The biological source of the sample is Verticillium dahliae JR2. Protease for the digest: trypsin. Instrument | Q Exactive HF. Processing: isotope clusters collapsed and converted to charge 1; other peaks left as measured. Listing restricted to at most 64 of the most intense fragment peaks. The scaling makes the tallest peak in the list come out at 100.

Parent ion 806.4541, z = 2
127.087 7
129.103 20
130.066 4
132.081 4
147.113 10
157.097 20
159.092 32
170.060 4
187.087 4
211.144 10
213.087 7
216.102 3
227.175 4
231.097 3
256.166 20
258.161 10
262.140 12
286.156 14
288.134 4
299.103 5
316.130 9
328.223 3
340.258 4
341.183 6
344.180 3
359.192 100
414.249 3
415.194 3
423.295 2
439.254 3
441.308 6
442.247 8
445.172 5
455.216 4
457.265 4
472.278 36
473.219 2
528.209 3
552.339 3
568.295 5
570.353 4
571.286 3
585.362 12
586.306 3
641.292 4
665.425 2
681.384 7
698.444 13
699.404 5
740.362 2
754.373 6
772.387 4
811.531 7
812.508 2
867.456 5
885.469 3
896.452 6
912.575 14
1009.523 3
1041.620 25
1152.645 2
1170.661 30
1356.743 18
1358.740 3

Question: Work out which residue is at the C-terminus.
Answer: Residue: lysine (K).

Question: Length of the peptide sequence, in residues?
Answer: Its length is 14 residues.

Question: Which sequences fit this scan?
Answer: GVVWEETIILLPDK 99%

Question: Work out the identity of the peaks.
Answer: 359.192 y3, 472.278 y4, 159.092 imm(W), 1170.661 y10, 1041.620 y9, 129.103 a2, 157.097 b2, 256.166 b3, 1356.743 y11, 912.575 y8, 286.156 int. VW, 698.444 y6, 585.362 y5, 262.140 y2, 147.113 y1, 211.144 int. LP, 258.161 int. VW-CO, 316.130 int. WE, 442.247 b4, 213.087 int. PD, 811.531 y7, 341.183 y3-H2O, 896.452 b8-H2O, 441.308 int. TIIL, 445.172 int. WEE, 340.258 int. IIL, 457.265 int. ETII, 288.134 int. WE-CO, 227.175 int. II, 344.180 int. ETI, 571.286 b5, 414.249 a4, 328.223 int. TII, 439.254 int. LLPD, 231.097 int. ET, 1152.645 y10-H2O

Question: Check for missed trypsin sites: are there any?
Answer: Zero.

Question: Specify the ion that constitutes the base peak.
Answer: The peak at m/z 359.192 belongs to y3, i.e. the last 3 residues (PDK), charge 1+.